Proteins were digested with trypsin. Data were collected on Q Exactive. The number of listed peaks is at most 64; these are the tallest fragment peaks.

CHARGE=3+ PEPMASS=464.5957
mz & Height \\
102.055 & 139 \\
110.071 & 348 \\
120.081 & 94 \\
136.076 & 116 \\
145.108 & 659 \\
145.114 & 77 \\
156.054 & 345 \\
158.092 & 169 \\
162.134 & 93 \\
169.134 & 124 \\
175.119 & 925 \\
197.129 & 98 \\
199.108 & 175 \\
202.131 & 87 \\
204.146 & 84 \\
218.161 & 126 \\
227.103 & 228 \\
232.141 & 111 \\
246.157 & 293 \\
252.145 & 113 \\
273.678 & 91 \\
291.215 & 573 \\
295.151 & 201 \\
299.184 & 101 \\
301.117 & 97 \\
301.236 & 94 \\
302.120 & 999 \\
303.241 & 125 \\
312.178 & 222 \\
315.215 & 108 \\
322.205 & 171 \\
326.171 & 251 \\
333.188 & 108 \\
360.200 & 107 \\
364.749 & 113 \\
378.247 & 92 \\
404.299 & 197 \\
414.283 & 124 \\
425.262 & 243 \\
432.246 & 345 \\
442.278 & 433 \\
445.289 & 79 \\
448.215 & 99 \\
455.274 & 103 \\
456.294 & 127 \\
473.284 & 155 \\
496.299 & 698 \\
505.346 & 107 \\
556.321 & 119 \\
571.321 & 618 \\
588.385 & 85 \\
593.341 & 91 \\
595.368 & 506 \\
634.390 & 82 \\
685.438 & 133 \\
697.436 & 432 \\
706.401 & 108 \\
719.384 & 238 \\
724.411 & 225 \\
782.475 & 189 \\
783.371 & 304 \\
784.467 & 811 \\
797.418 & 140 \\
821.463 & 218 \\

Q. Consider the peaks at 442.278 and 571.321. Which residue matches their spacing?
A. Taking the difference yields 129.043, in agreement with glutamate (E), residue mass 129.043.

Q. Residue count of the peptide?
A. Residue count: 11.

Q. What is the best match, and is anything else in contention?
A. [iTRAQ4plex]-TPVEPEVAIHR 99%

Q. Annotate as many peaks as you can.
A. 102.06 = E immonium; 110.07 = H immonium; 145.11 = intact tag; 158.09 = y1-NH3+; 175.12 = y1+; 218.16 = a1+; 246.16 = b1+; 295.15 = y2-NH3+; 312.18 = y2+; 315.22 = a2+; 326.17 = int PVE; 414.28 = a3+; 425.26 = y3+; 442.28 = b3+; 496.30 = y4+; 571.32 = b4+; 595.37 = y5+; 706.40 = y6-H2O+; 724.41 = y6+; 797.42 = b6+; 821.46 = y7+